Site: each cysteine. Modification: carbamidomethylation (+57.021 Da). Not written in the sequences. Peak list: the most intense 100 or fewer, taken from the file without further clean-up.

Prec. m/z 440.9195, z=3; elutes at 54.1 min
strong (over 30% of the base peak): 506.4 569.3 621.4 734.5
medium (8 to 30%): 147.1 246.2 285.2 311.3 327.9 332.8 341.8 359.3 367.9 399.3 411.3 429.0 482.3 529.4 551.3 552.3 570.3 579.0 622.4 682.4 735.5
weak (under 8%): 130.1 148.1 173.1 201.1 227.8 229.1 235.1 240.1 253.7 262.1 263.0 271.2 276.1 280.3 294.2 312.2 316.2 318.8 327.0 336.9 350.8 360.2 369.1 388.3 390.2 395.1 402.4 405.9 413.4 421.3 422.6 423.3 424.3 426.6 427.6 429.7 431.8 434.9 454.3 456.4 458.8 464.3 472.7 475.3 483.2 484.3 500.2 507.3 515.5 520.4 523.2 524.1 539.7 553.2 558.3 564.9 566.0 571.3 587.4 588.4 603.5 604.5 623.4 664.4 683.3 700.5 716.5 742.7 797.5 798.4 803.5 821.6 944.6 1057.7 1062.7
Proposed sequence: EKEISLDFLVK [99%]
Elemental formula: C61H101N13O19; Monoisotopic mass: 1319.7337 Da; Error: +2.3 ppm; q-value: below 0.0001; Protein match: Transcription termination/antitermination protein NusA (nusA, U1F928); Residues: 14-24; Observed mass: 1319.737 Da; Stretches of unproven order: E1-I4
Explained peaks: 147.1 [y1], 246.2 [y2], 359.3 [y3], 506.4 [y4], 253.7 [y4(2+)], 621.4 [y5], 311.3 [y5(2+)], 734.5 [y6], 367.9 [y6(2+)], 821.6 [y7], 411.3 [y7(2+)], 500.2 [b4], 350.8 [b6(2+)], 402.4 [y7-H2O(2+)], 458.8 [y8-H2O(2+)], 569.3 [b5-H2O], 285.2 [b5-H2O(2+)], 682.4 [b6-H2O], 341.8 [b6-H2O(2+)], 797.5 [b7-H2O], 399.3 [b7-H2O(2+)], 1057.7 [b9-H2O], 529.4 [b9-H2O(2+)], 579.0 [b10-H2O(2+)], 360.2 [y3 13C], 507.3 [y4 13C], 570.3 [b5-H2O 13C], 622.4 [y5 13C], 735.5 [y6 13C], 798.4 [b7-H2O 13C]

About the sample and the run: Species: Cutibacterium granulosum DSM 20700. Digestion was done with trypsin. Recorded with CID fragmentation (instrument: Orbitrap Fusion Lumos). Fragments were measured at unit resolution, so match them within 0.5 m/z.